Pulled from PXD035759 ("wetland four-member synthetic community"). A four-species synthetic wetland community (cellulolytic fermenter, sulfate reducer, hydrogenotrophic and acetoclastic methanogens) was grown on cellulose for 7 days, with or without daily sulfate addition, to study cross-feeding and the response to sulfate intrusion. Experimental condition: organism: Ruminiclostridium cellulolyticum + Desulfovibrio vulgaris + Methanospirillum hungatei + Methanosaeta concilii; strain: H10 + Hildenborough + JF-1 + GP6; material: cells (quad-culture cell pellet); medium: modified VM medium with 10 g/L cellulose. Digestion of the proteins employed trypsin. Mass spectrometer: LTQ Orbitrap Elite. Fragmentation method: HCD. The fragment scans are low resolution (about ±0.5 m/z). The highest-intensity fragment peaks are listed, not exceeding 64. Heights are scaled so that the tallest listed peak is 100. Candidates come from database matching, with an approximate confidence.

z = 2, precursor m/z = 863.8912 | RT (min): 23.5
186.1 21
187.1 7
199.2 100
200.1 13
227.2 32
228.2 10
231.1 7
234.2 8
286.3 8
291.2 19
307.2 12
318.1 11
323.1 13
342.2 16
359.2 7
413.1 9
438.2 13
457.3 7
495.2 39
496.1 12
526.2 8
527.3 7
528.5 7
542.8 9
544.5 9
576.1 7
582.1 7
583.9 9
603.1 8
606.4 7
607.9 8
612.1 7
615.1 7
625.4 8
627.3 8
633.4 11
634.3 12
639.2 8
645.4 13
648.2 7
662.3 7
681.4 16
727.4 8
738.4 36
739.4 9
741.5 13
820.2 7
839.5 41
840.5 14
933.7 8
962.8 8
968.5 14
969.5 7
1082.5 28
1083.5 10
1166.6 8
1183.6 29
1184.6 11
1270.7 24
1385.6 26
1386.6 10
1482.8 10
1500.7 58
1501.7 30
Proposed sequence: LIDN(deam)STNETGGEGFGKS (secure, 98%)
Molecular formula: C71H111N19O31
Calculated mass: 1725.7693 Da
Explained intensity: 68%
Backbone bonds with an ion: 13 of 16
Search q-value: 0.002
Taxon: Ruminiclostridium cellulolyticum
Precursor neutral mass: 1725.768 Da
Order taken from the database: G11-E12, K16-S17
Marked peaks: a2 at 199.2, y15 at 1500.7, y9 at 839.5, y5 at 495.2, y8 at 738.4, b2 at 227.2, y15 13C at 1501.7, y12 at 1183.6, y11 at 1082.5, y14 at 1385.6, y13 at 1270.7, y3 at 291.2, b3 at 342.2, y7 at 681.4, y10 at 968.5, y9 13C at 840.5, b6 at 645.4, y4 at 438.2, y5 13C at 496.1, y12 13C at 1184.6, y14 13C at 1386.6, y11 13C at 1083.5, y8 13C at 739.4, y2 at 234.2, y12-NH3 at 1166.6, b5-H2O at 526.2, b6-H2O at 627.3, y6-H2O at 606.4, y10 13C at 969.5, b4 at 457.3